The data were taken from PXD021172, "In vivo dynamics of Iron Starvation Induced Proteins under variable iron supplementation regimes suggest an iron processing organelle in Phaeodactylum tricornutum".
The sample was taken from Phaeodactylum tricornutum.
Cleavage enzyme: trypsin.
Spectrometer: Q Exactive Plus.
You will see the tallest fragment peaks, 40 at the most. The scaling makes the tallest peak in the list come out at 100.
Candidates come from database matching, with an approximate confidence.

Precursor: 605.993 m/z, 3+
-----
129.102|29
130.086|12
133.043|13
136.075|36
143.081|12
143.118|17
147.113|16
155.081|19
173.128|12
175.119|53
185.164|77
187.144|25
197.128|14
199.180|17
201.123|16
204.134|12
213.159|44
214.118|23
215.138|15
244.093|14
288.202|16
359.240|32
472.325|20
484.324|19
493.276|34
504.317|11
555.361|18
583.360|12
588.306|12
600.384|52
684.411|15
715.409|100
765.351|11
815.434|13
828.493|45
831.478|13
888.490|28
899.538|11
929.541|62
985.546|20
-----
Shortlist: {"IVASGGEC(cam)ITLDQLALR": "very high"}
Elemental formula: C77H134N22O26S
From protein: Large ribosomal subunit protein uL15/eL18 domain-containing protein (PTTT1_LOCUS36410, A0A8J9SA13)
Residues: 114-130
Species: Phaeodactylum tricornutum
Measured neutral mass: 1814.957 Da
Order taken from the database: I1-V2, A3-I9
Assigned peaks:
Imm-C(cam)	133.04
y1	175.12
a2	185.16
int IT-CO	187.14
int IT-H2O	197.13
b2	213.16
int IT	215.14
int DQ	244.09
y2	288.20
y3	359.24
y4	472.33
y5-NH3	583.36
y5	600.38
y6	715.41
y7	828.49
y8	929.54